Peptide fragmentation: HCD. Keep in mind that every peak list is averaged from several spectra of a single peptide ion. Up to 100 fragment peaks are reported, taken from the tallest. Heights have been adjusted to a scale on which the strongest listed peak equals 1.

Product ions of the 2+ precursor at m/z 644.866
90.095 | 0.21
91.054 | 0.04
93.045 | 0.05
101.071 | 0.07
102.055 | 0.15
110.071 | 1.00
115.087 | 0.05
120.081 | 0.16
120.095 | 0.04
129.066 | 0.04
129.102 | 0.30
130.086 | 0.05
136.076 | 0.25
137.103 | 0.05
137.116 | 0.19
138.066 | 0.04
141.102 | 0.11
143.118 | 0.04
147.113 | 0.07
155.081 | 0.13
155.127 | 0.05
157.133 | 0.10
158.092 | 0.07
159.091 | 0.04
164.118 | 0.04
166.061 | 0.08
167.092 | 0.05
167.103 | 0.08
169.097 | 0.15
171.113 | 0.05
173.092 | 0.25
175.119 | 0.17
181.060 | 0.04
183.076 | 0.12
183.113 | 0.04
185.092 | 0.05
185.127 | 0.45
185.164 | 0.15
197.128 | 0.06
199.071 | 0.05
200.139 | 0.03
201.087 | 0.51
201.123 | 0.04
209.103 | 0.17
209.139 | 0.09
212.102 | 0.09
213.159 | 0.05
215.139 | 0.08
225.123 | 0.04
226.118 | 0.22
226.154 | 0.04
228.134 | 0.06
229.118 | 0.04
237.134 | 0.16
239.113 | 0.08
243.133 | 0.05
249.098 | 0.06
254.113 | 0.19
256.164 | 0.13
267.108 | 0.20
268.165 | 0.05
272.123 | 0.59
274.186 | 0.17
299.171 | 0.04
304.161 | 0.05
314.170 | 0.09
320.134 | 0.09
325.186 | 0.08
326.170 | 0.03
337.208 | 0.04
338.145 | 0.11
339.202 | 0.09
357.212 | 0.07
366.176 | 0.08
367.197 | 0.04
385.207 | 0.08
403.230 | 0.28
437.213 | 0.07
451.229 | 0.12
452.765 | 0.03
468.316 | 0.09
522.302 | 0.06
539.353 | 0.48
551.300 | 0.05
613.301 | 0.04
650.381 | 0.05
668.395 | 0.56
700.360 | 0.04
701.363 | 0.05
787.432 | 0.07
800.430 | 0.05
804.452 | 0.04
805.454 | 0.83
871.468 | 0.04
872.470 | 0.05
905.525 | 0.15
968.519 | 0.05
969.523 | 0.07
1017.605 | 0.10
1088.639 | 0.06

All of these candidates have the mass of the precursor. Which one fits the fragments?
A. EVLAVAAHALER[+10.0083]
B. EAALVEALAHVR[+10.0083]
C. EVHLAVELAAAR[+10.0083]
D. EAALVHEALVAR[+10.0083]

The answer is D.

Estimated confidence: near certain
Ion assignments: 110.071: H immonium; 805.454: y7; 272.123: b3; 668.395: y6; 201.087: b2; 539.353: y5; 185.127: y1; 403.230: y7 2+; 173.092: a2; 267.108: internal HE; 254.113: b3-H2O; 237.134: internal VH; 102.055: a1; 185.164: internal LV-CO; 256.164: y2; 183.076: b2-H2O; 451.229: internal HEAL; 338.145: internal HEA; 1017.605: y9; 314.170: internal EAL; 209.139: internal VH-CO; 320.134: internal HEA-H2O; 468.316: y4; 239.113: internal HE-CO; 366.176: internal VHE; 385.207: b4; 357.212: a4; 437.213: internal VHEA; 249.098: internal HE-H2O; 1088.639: y10; 650.381: y6-H2O; 213.159: internal LV; 171.113: internal VA; 367.197: b4-H2O; 143.118: internal VA-CO; 452.765: y8 2+